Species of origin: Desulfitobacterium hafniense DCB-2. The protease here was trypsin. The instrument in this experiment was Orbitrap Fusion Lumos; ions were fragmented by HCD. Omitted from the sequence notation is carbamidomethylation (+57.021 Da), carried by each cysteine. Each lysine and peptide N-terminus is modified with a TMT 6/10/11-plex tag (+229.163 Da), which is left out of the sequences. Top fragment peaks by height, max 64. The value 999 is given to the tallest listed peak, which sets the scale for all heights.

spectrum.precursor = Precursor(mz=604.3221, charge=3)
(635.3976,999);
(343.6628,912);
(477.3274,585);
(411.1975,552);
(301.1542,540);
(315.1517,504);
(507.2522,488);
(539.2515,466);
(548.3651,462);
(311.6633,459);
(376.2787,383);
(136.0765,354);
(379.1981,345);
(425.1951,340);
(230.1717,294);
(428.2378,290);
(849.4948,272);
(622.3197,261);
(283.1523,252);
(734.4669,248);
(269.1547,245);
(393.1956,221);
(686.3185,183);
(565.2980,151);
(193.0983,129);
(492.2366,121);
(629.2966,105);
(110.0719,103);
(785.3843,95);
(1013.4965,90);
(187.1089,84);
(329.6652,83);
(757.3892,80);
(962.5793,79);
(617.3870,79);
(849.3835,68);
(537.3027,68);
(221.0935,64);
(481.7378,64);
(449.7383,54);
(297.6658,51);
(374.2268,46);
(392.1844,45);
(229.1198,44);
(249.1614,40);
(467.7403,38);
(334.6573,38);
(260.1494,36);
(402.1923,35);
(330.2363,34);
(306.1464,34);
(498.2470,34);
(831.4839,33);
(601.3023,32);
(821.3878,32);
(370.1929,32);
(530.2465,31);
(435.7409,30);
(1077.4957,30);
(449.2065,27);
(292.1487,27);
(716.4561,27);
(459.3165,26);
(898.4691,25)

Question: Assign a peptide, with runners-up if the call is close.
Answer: M(ox)DHGYLDVSATK
Match confidence: secure, 99%

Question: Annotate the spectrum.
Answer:
- y1, 376.2787
- y2, 477.3274
- y3, 548.3651
- y4, 635.3976
- y5, 734.4669
- y6, 849.4948
- y7, 962.5793
- b2, 492.2366
- b3, 629.2966
- b3(2+), 315.1517
- b4, 686.3185
- b4(2+), 343.6628
- b5, 849.3835
- b5(2+), 425.1951
- b6(2+), 481.7378
- b7, 1077.4957
- b7(2+), 539.2515
- y2-H2O, 459.3165
- y4-H2O, 617.3870
- y5-H2O, 716.4561
- y6-H2O, 831.4839
- b2-CH4SO, 428.2378
- b3-CH4SO, 565.2980
- b3-H2O(2+), 306.1464
- b4-CH4SO, 622.3197
- b4-H2O(2+), 334.6573
- b5-CH4SO, 785.3843
- b6-CH4SO, 898.4691
- b7-CH4SO, 1013.4965
- b7-H2O(2+), 530.2465
- a3, 601.3023
- a5, 821.3878
- int VS, 187.1089
- int GY-CO, 193.0983
- int GY, 221.0935
- int LD, 229.1198
- int YLD, 392.1844
- int GYLD, 449.2065
- H immonium, 110.0719
- Y immonium, 136.0765
- tag ion, 230.1717

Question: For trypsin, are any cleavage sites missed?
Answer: It has none.

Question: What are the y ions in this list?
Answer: y1, y2, y3, y4, y5, y6 and y7.